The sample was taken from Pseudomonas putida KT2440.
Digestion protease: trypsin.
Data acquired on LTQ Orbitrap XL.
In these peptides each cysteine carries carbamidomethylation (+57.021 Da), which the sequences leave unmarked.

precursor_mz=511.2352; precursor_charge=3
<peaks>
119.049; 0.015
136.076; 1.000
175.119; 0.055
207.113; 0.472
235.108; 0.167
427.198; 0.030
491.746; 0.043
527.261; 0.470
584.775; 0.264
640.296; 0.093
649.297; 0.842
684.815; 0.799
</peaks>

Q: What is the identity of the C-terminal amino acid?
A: Arginine, symbol R.

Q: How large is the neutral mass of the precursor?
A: With 1.00728 as the proton mass, (m/z − 1.00728) × 3 = 1530.684 Da.

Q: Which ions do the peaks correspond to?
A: 175.119 [y1 +R], 491.746 [y8(2+)], 527.261 [y9(2+) +A], 584.775 [y10(2+) +D], 649.297 [y11(2+) +E], 684.815 [y12(2+) +A], 235.108 [b2 +YA], 640.296 [y11-18(2+)], 207.113 [a2], 136.076 [immonium Y]

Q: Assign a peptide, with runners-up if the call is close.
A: YAEDAGEREHAQR (confident, 99%)

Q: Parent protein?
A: 3-methylmercaptopropionyl-CoA dehydrogenase (PP_3554, Q88H11), residues 377 to 389.

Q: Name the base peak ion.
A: The annotation at m/z 136.076 is immonium Y, which stands for the immonium ion of tyrosine.

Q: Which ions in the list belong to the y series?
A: y1, y8, y9, y10, y11 and y12.

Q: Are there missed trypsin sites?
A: missed=1; after R8.